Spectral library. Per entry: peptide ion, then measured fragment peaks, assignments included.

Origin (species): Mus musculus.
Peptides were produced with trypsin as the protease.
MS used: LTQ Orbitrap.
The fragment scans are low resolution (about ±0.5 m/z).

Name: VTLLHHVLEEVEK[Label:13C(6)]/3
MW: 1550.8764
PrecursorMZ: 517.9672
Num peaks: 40
201.26 24
272.19 58
296.27 25 b3-18
300.07 31
386.74 29
400.76 37 b7^2
410.80 493
451.09 83
457.45 31 b8^2
471.90 23
485.18 62
488.45 43
494.67 47 y8^2
499.38 29
500.24 24
500.96 27
508.05 42
509.14 84
563.40 217 y9^2
579.87 25
586.38 30 b10^2
602.26 25
619.96 204 y10^2
628.83 214
639.24 39 y5
662.63 29
674.73 58
676.47 999 y11^2
701.41 43 b6
725.36 44
726.80 296 y12^2
727.45 125
730.40 25
731.89 136
732.53 44
736.34 201
752.33 86 y6
820.32 135
851.47 32 y7
988.40 40 y8
ID confidence: high

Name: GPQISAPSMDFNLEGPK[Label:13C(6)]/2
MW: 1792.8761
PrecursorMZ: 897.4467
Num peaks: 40
368.19 35 a4
396.23 44 b4
406.22 86
423.19 27
473.80 28
483.32 42 b5
491.20 47
519.16 60
526.20 26 a6
536.18 162 b6-18
537.19 45
553.59 26
554.23 217 b6
555.28 46 b6 13C
620.84 26 y11^2
683.23 29
810.34 53 y7
811.28 36
820.65 47
825.17 55
854.04 36
869.21 43
879.52 86
880.25 51
881.49 46
888.30 39 precursor-18^2
925.39 57 y8
1056.42 42 y9
1143.41 34 y10
1222.37 29 y11-18
1223.53 33 y11-17
1239.79 86
1240.41 999 y11
1241.35 495 y11 13C
1242.42 76
1311.48 159 y12
1312.42 95 y12 13C
1398.49 211 y13
1399.47 142 y13 13C
1511.80 64 y14
ID confidence: high

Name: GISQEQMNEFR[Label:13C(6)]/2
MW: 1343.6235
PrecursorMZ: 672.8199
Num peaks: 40
216.21 42
328.29 355 y2
457.21 212 y3
480.26 43 y7^2
497.14 46 b5-18
498.26 46 b5-17
515.10 112 b5
535.26 132 y8-18^2
544.09 124 y8^2
561.19 62
570.29 82
571.21 470 y4
578.93 362
586.49 66
587.63 999 y9^2
626.29 47 b6-17
643.20 116 b6
646.31 57
646.93 82
654.03 39
655.26 562
663.06 77
663.80 251 precursor-18^2
702.28 386 y5
756.13 44 b7-18
757.26 75 b7-17
774.19 135 b7
813.40 48 y6-17
830.18 568 y6
871.27 48 b8-17
888.18 78 b8
941.21 40 y7-18
959.22 525 y7
999.37 62 b9-18
1000.19 154 b9-17
1017.21 145 b9
1087.41 59 y8
1147.23 82 b10-17
1164.21 110 b10
1174.31 145 y9
ID confidence: high